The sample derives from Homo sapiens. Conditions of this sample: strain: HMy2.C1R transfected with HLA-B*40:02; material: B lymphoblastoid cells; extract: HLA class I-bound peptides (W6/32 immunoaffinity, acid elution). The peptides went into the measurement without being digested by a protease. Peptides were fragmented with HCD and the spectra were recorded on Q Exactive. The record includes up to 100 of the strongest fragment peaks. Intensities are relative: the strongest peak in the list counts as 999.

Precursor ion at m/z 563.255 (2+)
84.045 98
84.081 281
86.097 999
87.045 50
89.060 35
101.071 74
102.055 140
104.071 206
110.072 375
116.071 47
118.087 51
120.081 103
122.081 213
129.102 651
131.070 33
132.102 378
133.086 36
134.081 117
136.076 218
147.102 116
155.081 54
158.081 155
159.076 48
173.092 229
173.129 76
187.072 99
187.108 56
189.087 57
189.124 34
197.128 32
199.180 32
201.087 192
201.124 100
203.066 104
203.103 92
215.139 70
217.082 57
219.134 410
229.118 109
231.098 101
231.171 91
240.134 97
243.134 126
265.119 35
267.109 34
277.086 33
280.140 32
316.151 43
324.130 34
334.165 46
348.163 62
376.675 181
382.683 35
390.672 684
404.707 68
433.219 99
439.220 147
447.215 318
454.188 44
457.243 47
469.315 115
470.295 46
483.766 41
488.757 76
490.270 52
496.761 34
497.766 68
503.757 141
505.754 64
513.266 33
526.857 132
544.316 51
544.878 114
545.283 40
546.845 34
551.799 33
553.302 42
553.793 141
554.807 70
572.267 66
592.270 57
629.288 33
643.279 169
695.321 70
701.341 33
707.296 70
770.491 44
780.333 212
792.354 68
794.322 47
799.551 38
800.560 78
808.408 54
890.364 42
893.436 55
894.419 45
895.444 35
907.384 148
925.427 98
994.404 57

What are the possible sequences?
AEKQDGYDSL [0.99]

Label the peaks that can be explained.
ion	m/z
E-H2O immonium	84.045
K-NH3 immonium	84.081
L/I immonium	86.097
Q immonium	101.071
E immonium	102.055
y1	132.102
Y immonium	136.076
a2	173.092
b2	201.087
y2-H2O	201.124
y2	219.134
y3-H2O	316.151
y3	334.165
b8++	454.188
b4	457.243
b5	572.267
b6	629.288
b7	792.354
b8-NH3	890.364
b8	907.384
y8	925.427
b9	994.404

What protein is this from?
Cytokine receptor-like factor 3 (CRLF3, Q8IUI8), residues 337 to 346.

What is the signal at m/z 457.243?
m/z 457.243 is due to b4, that is, the first 4 residues (AEKQ), charge 1+.

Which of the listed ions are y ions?
y1, y2, y3 and y8.

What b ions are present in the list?
b2, b4, b5, b6, b7, b8 and b9.